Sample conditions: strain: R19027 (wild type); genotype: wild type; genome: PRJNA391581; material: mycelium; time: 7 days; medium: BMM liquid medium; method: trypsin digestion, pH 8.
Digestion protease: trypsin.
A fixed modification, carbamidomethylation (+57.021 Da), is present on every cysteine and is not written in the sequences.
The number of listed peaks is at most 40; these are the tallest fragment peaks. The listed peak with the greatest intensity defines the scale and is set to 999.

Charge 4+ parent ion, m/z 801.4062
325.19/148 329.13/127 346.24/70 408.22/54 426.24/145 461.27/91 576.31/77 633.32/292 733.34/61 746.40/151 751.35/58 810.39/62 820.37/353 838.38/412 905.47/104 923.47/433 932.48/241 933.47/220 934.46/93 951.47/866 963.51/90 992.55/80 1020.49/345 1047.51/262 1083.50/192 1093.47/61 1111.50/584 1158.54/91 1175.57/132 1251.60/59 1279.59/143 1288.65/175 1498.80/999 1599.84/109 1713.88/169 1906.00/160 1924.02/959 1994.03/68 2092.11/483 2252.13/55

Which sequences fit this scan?
* EGFRFNSLCPAPLNTPLLQDWLGDDKAK (99%)

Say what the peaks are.
y13 at 1498.80 | y17 at 1924.02 | b8 at 951.47 | b9 at 1111.50 | y19 at 2092.11 | a8 at 923.47 | b7 at 838.38 | b7-18 at 820.37 | y6 at 633.32 | y9 at 1047.51 | y8 at 932.48 | b8-18 at 933.47 | a9 at 1083.50 | y11 at 1288.65 | y15 at 1713.88 | y17-18 at 1906.00 | y7 at 746.40 | int(PLN) at 325.19 | int(PLNT) at 426.24 | b11 at 1279.59 | y10 at 1175.57 | int(CPA) at 329.13 | y14 at 1599.84 | y16-17^2+ at 905.47 | y4 at 461.27 | y10-17 at 1158.54 | y3 at 346.24 | a7 at 810.39 | b6-18 at 733.34 | b6 at 751.35 | y20 at 2252.13